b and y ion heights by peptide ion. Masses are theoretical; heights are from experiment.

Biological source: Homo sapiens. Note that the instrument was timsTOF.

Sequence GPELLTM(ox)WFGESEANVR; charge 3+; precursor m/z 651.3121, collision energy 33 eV
284.1241; 45 "b3"
397.2082; 10 "b4"
459.2674; 80 "y4"
510.2922; 100 "b5"
588.3100; 85 "y5"
611.3399; 73 "b6"
675.3420; 91 "y6"
804.3846; 96 "y7"
861.4061; 54 "y8"
1148.5446; 46 "b10"

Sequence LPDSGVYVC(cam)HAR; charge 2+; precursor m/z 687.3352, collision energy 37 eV
383.2150; 14 "y3"
543.2456; 100 "y4"
642.3140; 79 "y5"
732.3563; 51 "b7"
805.3774; 84 "y6"
904.4458; 48 "y7"
961.4672; 7 "y8"
1048.4993; 13 "y9"
1163.5262; 29 "y10"

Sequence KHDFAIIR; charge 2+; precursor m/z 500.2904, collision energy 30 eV
266.1612; 42 "b2"
401.2871; 63 "y3"
472.3242; 17 "y4"
619.3926; 94 "y5"
734.4196; 100 "y6"
871.4785; 79 "y7"

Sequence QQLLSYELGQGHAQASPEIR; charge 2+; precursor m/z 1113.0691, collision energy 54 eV
514.2984; 95 "y4"
862.4305; 75 "b7"
871.4632; 100 "y8"
1363.7076; 44 "y13"
1492.7502; 39 "y14"

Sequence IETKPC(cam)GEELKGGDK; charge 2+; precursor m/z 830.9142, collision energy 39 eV
344.1816; 100 "b3"
504.2776; 17 "y5"
569.3293; 43 "b5"
1157.5507; 40 "b10"
1189.5518; 8 "y11"

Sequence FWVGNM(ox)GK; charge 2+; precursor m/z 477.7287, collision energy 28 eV
334.1550; 38 "b2"
465.2126; 33 "y4"
604.2878; 52 "b5"
621.3025; 94 "y6"
807.3818; 100 "y7"

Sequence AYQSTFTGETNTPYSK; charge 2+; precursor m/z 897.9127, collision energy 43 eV
235.1077; 85 "b2"
363.1663; 20 "b3"
450.1983; 86 "b4"
494.2609; 45 "y4"
551.2460; 64 "b5"
595.3086; 61 "y5"
698.3144; 64 "b6"
709.3515; 63 "y6"
799.3621; 58 "b7"
939.4418; 56 "y8"
996.4633; 100 "y9"
1097.5110; 73 "y10"
1244.5793; 9 "y11"
1301.5645; 56 "b12"
1345.6271; 85 "y12"
1432.6591; 55 "y13"

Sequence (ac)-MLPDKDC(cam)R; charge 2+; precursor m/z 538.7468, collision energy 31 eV
287.1424; 38 "b2"
335.1496; 59 "y2"
450.1765; 43 "y3"
578.2715; 15 "y4"
693.2985; 72 "y5"
742.3440; 43 "b6"
790.3512; 100 "y6"
903.4353; 31 "y7"